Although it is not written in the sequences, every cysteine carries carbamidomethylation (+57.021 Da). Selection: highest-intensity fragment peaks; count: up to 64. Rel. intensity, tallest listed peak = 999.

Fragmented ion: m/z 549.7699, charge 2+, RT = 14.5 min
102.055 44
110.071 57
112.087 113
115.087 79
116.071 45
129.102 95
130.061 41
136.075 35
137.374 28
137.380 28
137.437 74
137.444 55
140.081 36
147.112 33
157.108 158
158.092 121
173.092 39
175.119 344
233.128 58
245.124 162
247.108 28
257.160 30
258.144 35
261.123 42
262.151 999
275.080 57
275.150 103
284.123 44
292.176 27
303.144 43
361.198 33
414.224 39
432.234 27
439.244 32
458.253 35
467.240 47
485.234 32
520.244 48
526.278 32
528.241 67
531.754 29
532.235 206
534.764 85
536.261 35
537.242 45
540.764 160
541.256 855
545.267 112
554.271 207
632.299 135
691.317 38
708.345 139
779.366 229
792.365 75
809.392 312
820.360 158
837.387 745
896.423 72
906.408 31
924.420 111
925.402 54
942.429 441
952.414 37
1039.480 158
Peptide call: RYFSPGESR (0.99)
Modified residues: none
Formula: C48H71N15O15
Mass error: -0.1 ppm
Share of listed intensity explained: 78%
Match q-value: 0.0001
Source protein: Supervillin (SVIL, O95425)
Protein positions: 641-649
Protein's organism: Homo sapiens
Assignments: 102.055 -> imm E | 112.087 -> imm R-NH3 | 136.075 -> imm Y | 157.108 -> y1-H2O | 158.092 -> y1-NH3 | 175.119 -> y1 | 245.124 -> y2-NH3 | 262.151 -> y2 | 284.123 -> int(PGE) | 292.176 -> a2 | 303.144 -> b2-NH3 | 439.244 -> a3 | 467.240 -> b3 | 526.278 -> a4 | 528.241 -> y5-NH3 | 536.261 -> b4-H2O | 537.242 -> b4-NH3 | 540.764 -> precursor-H2O(2+) | 541.256 -> precursor-NH3(2+) | 545.267 -> y5 | 554.271 -> b4 | 632.299 -> y6 | 691.317 -> b6-NH3 | 708.345 -> b6 | 779.366 -> y7 | 809.392 -> a7 | 820.360 -> b7-NH3 | 837.387 -> b7 | 896.423 -> a8 | 906.408 -> b8-H2O | 924.420 -> b8 | 925.402 -> y8-NH3 | 942.429 -> y8

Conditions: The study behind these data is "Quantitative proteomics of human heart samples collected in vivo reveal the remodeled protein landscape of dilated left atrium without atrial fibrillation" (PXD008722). The sample was sourced from Homo sapiens. Experimental condition: material: right atrium biopsy; clinical group: mitral valve regurgitation; fraction: 4. Protease for the digest: trypsin. Measured on Q Exactive (HCD).